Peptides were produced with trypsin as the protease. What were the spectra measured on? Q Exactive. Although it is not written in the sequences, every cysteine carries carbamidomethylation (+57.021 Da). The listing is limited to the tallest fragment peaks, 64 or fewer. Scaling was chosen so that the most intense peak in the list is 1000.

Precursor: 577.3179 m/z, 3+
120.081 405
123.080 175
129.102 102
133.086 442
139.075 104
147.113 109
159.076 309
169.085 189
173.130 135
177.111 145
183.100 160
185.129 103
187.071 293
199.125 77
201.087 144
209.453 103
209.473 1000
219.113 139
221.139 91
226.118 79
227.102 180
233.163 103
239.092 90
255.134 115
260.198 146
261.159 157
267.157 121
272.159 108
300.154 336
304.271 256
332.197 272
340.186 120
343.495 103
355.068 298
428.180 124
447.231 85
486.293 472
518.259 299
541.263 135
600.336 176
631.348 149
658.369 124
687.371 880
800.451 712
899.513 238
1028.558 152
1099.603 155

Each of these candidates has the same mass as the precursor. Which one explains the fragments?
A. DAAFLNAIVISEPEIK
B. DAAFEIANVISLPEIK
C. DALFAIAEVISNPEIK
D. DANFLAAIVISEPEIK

Answer: C (DALFAIAEVISNPEIK).

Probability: 0.99
Annotation: 120.081 is imm F, 129.102 is y1-18, 147.113 is y1, 159.076 is a2, 185.129 is AL internal, 187.071 is b2, 201.087 is AE internal, 219.113 is FA internal, 227.102 is PE internal, 233.163 is LF-28 internal, 260.198 is y2, 261.159 is LF internal, 272.159 is a3, 300.154 is b3, 332.197 is ALF internal, 340.186 is PEI internal, 428.180 is SNPE internal, 447.231 is b4, 486.293 is y4, 518.259 is b5, 600.336 is y5, 631.348 is b6, 687.371 is y6, 800.451 is y7, 899.513 is y8, 1028.558 is y9, 1099.603 is y10